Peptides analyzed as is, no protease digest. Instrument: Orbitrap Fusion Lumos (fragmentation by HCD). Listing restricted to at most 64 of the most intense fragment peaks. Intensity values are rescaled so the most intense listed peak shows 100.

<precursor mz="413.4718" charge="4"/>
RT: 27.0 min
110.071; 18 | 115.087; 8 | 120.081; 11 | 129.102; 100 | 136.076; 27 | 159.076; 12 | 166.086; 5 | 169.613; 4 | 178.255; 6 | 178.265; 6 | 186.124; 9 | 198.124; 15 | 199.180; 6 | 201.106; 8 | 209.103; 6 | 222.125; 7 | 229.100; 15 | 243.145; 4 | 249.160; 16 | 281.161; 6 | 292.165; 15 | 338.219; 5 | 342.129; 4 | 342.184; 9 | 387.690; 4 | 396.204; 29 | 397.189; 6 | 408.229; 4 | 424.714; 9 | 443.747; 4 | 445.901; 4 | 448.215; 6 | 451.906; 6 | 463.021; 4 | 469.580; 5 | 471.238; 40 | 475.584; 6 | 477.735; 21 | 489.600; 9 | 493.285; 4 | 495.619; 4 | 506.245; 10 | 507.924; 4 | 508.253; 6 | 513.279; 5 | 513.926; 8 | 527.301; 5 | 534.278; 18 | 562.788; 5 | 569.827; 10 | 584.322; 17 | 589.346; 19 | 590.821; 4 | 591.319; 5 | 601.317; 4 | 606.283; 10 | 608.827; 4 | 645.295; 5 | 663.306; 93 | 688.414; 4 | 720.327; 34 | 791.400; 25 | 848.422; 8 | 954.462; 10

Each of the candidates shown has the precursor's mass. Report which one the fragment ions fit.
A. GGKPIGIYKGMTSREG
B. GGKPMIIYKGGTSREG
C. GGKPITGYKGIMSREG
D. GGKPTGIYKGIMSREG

Selected: B, GGKPMIIYKGGTSREG.

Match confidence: high
Labelled peaks: {"448.215": "y4", "606.283": "y6", "663.306": "y7", "791.400": "y8", "396.204": "y8++", "954.462": "y9", "477.735": "y9++", "534.278": "y10++", "590.821": "y11++", "243.145": "b3", "471.238": "b5", "584.322": "b6", "645.295": "y7-H2O", "387.690": "y8-NH3++", "342.184": "internal-PMI", "136.076": "immonium Y", "591.319": "y11++ isotope"}